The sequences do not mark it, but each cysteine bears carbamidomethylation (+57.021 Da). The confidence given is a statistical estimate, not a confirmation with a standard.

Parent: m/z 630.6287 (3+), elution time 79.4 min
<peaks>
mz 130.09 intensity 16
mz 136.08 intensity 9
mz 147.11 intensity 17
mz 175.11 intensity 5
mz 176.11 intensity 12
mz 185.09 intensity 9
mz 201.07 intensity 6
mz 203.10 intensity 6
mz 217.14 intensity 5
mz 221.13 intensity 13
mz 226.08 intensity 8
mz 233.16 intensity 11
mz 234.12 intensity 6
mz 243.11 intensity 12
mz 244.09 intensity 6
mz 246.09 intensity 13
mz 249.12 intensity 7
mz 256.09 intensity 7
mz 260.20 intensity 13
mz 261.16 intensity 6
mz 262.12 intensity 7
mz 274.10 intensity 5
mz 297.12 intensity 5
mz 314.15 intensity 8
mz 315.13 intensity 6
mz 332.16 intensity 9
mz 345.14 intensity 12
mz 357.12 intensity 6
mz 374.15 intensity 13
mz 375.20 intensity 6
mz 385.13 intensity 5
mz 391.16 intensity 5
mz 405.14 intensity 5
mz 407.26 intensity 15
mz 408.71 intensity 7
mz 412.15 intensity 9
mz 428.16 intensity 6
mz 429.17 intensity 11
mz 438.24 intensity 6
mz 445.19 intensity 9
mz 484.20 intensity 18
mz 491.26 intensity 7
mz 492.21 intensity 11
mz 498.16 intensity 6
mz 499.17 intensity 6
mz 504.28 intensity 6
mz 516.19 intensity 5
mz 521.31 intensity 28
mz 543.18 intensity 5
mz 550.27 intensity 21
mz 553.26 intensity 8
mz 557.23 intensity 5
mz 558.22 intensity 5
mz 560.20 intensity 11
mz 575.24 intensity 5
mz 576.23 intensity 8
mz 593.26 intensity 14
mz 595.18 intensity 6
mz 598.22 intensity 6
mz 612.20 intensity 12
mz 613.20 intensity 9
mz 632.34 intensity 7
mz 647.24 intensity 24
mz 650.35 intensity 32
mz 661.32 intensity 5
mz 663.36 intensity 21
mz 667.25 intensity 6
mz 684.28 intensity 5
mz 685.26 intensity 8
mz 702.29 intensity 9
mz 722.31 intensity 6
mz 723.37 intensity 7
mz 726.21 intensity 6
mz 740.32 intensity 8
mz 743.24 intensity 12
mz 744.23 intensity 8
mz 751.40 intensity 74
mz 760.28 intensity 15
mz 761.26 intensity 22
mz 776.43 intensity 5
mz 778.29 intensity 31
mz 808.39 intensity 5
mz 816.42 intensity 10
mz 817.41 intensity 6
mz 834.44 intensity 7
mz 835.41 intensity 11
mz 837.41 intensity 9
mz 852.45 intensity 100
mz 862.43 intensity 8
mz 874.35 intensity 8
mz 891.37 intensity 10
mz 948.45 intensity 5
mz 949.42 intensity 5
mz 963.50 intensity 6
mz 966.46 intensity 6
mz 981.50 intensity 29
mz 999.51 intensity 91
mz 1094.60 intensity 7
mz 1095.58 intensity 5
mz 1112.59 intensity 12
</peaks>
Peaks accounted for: y1 +K 147.11; y2 +L 260.20; y3 +F 407.26; y4 +N 521.31; y4^2 261.16; y5 +E 650.35; y6 +T 751.40; y7 +T 852.45; y8 +F 999.51; y9 +I 1112.59; b2 +MN 246.09; b3 +Q 374.15; b4 +A 445.19; b6 +DS 647.24; b7 +M 778.29; b8 +I 891.37; y1-NH3 130.09; y4-NH3 504.28; y5-H2O 632.34; y7-H2O 834.44; y8-H2O 981.50; y8-H2O^2 491.26; y9-NH3 1095.58; b3-NH3 357.12; b4-NH3 428.16; b5-NH3 543.18; b7-H2O 760.28; b7-NH3 761.26; b8-NH3 874.35; int(TT-CO) 175.11; int(TT-H2O) 185.09; int(TT) 203.10; int(FT-CO) 221.13; int(EN-H2O) 226.08; int(NF-CO) 234.12; int(NQ) 243.11; int(EN) 244.09; int(FT) 249.12; int(ADS-H2O) 256.09; int(NF) 262.12; int(ADS) 274.10; int(NQA) 314.15; int(QAD) 315.13; int(TEN) 345.14; int(NFL) 375.20; int(ENF) 391.16; int(ADSM) 405.14; int(NQAD) 429.17; int(TENF) 492.21
Proposed peptides:
1) MNQADSMIFTTENFLK (confident)
Calculated mass: 1888.8699 Da; Precursor mass error: -3.0 ppm; Bond coverage: 13 of 15; From protein: Chaperone protein DnaK (dnaK, D8DYF6); Protein positions: 531-546

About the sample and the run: Sample source (organism): Segatella baroniae B14. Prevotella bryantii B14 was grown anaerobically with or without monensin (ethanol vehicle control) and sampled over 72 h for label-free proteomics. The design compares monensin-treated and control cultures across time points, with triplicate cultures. Sample details: strain: B14; material: cells; medium: M2-B. The sample was digested using trypsin. Run on Q Exactive HF, fragmented with HCD.